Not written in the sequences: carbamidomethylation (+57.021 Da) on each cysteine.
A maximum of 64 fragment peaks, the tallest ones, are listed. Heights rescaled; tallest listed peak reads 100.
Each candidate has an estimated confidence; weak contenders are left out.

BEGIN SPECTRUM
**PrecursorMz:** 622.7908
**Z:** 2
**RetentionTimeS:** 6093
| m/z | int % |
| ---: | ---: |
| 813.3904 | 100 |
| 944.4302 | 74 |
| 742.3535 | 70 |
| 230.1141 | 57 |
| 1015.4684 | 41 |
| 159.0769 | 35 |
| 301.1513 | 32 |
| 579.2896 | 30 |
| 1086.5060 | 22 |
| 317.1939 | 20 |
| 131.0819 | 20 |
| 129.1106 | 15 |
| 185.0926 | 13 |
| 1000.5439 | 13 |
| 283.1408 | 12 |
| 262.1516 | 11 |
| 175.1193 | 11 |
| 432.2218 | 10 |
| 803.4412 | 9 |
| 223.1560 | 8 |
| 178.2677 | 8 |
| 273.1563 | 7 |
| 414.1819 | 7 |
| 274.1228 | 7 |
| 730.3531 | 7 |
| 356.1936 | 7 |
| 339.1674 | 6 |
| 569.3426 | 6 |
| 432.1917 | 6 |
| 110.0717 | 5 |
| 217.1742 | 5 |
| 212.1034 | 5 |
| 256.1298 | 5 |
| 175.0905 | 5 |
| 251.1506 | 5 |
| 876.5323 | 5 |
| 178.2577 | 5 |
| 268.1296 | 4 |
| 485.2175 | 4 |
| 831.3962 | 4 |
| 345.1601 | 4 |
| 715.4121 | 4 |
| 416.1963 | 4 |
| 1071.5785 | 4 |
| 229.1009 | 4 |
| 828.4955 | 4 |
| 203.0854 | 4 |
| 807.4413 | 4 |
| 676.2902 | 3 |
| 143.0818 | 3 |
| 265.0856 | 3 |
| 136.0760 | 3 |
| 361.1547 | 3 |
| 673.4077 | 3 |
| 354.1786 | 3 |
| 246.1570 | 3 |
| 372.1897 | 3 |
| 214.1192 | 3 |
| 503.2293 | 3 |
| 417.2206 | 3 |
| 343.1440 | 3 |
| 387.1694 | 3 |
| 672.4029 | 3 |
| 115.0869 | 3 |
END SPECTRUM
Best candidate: SAAAMAYFDAAR
Match probability: 99%
Lower-ranked matches: none
Modifications: none; Theoretical neutral mass: 1243.5656 Da; Error: +1.2 ppm; Cleavages seen: 10 of 11; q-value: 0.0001; Protein match: Septum site-determining protein MinD (minD, Q2JZU3); Protein positions: 232-243; Taxon: Rhizobium etli; Precursor neutral mass: 1243.567 Da
Labelled peaks: 175.12 y1, 246.16 y2, 317.19 y3, 432.22 y4, 579.29 y5, 742.35 y6, 813.39 y7, 944.43 y8, 1015.47 y9, 1086.51 y10, 159.08 b2, 230.11 b3, 301.15 b4, 432.19 b5, 503.23 b6, 212.10 b3-H2O, 283.14 b4-H2O, 414.18 b5-H2O, 485.22 b6-H2O, 131.08 a2, 273.16 a4, 115.09 int. AA-CO, 143.08 int. AA, 175.09 int. AM-CO, 203.09 int. AM, 214.12 int. AAA, 274.12 int. AAM, 345.16 int. AAAM, 136.08 Imm-Y

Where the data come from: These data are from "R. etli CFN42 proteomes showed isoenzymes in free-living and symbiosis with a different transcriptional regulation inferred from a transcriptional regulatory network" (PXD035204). The sample was taken from Rhizobium etli CFN 42. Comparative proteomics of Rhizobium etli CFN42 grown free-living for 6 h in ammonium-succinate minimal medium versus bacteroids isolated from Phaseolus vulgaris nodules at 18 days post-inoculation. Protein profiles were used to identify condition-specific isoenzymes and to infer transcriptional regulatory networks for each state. Recorded for this sample: strain: CFN42; material: free-living cells; setting: free-living culture; time: 6 h growth; medium: minimal medium with ammonium chloride and succinate. Peptides were generated by digestion with trypsin. Mass spectrometer LTQ, fragmentation HCD.